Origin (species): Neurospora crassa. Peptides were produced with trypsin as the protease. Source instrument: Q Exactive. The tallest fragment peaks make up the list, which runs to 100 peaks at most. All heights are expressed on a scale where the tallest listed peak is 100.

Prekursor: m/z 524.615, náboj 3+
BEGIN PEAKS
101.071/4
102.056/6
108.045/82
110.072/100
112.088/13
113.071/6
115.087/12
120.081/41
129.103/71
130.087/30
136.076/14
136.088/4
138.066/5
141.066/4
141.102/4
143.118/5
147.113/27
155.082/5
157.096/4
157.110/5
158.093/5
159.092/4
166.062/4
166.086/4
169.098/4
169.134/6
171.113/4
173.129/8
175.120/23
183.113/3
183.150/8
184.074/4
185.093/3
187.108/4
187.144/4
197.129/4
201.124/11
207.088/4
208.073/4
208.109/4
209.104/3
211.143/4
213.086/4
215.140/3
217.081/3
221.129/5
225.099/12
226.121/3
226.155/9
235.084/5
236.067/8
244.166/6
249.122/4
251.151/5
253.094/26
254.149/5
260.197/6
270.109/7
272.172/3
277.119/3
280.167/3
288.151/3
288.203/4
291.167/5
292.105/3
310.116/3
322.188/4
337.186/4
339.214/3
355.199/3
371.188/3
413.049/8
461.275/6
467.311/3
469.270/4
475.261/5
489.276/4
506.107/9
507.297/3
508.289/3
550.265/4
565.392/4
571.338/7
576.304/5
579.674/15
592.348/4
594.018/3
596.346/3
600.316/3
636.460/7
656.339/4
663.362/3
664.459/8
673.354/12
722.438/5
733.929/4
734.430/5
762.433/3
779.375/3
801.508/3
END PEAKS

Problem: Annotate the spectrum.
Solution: 110.072 = immonium H; 112.088 = immonium R-NH3; 129.103 = y1-H2O; 130.087 = y1-NH3; 147.113 = y1; 270.109 = PDG internal; 291.167 = y3; 337.186 = y7++; 339.214 = b3-H3PO4; 461.275 = y5; 507.297 = b9-H3PO4++; 565.392 = b5-H3PO4; 576.304 = y6; 592.348 = b11-H3PO4++; 663.362 = b5; 664.459 = b6-H3PO4; 673.354 = y7; 762.433 = b6; 801.508 = b7-H3PO4

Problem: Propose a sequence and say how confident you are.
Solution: {"RS(ph)LLLVHPDGLGSK": 0.99}

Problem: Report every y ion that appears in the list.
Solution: y1, y3, y5, y6 and y7.

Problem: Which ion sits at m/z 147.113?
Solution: The peak at m/z 147.113 belongs to y1, i.e. the last residue (K), charge 1+.

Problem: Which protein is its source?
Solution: Acetolactate synthase (NCU08771, F5HBC9), residues 529 to 542.

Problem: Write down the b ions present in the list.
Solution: b5 and b6.